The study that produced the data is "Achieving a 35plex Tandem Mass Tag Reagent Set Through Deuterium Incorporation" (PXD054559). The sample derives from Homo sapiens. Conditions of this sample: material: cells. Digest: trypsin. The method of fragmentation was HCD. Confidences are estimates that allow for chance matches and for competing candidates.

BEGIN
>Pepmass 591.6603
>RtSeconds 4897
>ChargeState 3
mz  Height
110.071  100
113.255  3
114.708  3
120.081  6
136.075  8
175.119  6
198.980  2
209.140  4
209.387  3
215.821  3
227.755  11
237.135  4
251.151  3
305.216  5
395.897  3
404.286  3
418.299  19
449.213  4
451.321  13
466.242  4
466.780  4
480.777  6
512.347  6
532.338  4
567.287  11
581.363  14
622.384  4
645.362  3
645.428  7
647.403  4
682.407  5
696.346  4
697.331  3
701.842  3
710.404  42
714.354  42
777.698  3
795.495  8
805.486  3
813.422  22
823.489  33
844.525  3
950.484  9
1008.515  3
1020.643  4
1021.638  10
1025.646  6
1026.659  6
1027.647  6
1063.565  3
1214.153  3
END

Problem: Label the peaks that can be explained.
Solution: y1 at 175.12, y4 at 466.24, y5 at 567.29, y6 at 714.35, y7 at 813.42, y8 at 950.48, y9 at 1063.57, b1 at 418.30, b2 at 581.36, b3 at 710.40, b4 at 823.49, b5++ at 480.78, y4-NH3 at 449.21, y6-H2O at 696.35, y6-NH3 at 697.33, b4-H2O at 805.49, b8-H2O++ at 645.36, a3 at 682.41, a4 at 795.50, int HV-CO at 209.14, int HV at 237.14, int LH at 251.15, imm(H) at 110.07, imm(F) at 120.08, imm(Y) at 136.08, cleaved tag at 305.22

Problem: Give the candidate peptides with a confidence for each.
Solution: [TMTpro]-LYELHVFTFGSR - almost certain, 99%

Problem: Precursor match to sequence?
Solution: From the calculated m/z, 591.6600, an error of +0.5 ppm follows.